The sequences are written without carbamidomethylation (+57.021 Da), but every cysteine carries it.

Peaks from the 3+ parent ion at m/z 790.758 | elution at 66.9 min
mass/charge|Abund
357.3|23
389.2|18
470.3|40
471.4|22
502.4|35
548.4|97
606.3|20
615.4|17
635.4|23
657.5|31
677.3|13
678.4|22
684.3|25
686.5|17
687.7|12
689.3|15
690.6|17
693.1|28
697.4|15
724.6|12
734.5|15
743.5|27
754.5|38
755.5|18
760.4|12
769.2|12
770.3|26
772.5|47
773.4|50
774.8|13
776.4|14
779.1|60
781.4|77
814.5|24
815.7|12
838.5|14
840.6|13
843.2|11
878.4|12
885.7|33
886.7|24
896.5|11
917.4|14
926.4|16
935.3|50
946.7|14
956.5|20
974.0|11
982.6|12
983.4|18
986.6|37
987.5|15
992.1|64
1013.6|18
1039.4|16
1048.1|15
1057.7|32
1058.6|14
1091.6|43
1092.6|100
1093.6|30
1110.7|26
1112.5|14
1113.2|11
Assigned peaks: y3 389.2; y4 502.4; y5 615.4; y6 686.5; y7 814.5; y8 885.7; y9 986.6; y10 1057.7; b6 697.4; b9 1013.6; b12 2+ 657.5; b13 2+ 693.1; b15 2+ 779.1; b16 2+ 843.2; b17 2+ 878.4; b18 2+ 935.3; b20 2+ 1048.1; b14-H2O 2+ or y14-H2O 2+ 734.5; y14 2+ or b14 2+ 743.5; y8 isotope 886.7; y9 isotope 987.5; y10 isotope 1058.6
Top candidate: RLVQEASTQGNEATAQALIIEK
Probability: 99%
PTMs: none
Elemental formula: C100H172N30O36
Theoretical neutral mass: 2369.2551 Da
Explained intensity: 33%
Backbone bonds with an ion: 11 of 21
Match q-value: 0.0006

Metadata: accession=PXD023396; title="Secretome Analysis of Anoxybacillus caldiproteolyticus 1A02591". Organism: Thermaerobacillus caldiproteolyticus. Recorded for this sample: strain: 1A02591; material: culture supernatant (secretome); medium: casein medium (0.3% casein, 0.2% yeast extract, artificial seawater, pH 7.5); time: 12 h growth at 55°C; extract: TCA/acetone precipitated proteins, trypsin digest; genome: JAEILW000000000. The sample was digested using trypsin. Fragmentation: CID; instrument: LTQ Orbitrap Elite. Fragment m/z values are accurate only to about 0.5.